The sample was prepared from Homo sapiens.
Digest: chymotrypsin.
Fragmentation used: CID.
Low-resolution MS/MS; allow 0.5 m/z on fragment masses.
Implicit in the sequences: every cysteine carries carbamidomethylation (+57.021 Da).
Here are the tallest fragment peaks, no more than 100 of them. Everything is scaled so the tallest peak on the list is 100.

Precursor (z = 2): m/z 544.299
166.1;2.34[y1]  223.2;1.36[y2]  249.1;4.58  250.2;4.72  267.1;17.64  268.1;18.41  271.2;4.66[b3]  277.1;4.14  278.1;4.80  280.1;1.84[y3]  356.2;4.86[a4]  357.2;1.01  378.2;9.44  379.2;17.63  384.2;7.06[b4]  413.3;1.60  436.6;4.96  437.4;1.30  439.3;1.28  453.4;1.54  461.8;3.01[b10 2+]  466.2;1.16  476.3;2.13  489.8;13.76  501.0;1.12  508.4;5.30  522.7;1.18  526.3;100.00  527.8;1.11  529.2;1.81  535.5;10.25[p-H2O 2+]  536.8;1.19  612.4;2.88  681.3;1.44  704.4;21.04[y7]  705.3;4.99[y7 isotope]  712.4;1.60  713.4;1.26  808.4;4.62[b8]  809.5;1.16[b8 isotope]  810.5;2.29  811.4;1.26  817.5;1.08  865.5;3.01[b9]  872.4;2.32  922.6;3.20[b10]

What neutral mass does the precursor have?
1086.583 Da, calculated as (m/z − 1.00728) × 2.

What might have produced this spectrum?
1. GVNLPQKAGGF (99%)

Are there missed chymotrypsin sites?
Count: 0.

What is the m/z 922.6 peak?
m/z 922.6 corresponds to b10, i.e. the first 10 residues (GVNLPQKAGG), charge 1+.